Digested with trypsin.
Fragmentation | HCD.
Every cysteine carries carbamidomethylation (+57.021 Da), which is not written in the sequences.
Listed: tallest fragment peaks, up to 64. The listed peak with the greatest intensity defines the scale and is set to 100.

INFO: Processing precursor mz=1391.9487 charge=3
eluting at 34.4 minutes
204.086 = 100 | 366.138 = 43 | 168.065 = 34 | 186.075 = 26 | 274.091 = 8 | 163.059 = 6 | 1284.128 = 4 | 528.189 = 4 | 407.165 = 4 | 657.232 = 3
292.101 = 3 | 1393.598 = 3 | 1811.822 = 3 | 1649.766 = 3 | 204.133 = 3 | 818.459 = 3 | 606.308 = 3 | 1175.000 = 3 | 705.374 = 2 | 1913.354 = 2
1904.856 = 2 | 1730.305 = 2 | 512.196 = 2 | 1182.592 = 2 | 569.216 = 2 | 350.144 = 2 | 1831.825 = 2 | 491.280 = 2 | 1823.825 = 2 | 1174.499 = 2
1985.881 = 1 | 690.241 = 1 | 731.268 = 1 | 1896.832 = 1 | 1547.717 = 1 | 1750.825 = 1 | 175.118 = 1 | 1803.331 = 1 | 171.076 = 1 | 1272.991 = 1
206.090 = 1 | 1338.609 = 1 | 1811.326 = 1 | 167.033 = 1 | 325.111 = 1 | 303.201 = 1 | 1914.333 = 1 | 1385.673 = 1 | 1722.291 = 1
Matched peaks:
ion	m/z
y2+ +GK	204.133
y3+ +V	303.201
y5+ +ST	491.280
y6+ +D	606.308
y7+ +V	705.374
y8+ +I	818.459
ox HexNAc-2H2O	168.065
ox HexNAc-H2O	186.075
ox HexNAc	204.086
ox HexHexNAc	366.138
ox HexHexNAcFuc	512.196
ox Hex2HexNAc	528.189
Y0++	1182.592
Y1++	1284.128
Y2++	1385.673
Y4++	1547.717
Best hit: GLTLQNSQWM[Oxidation]NGTVIVDSTVGK with an N-glycan of about 1810 Da, composition not settled, probability 90%
Neutral mass: 4172.824 Da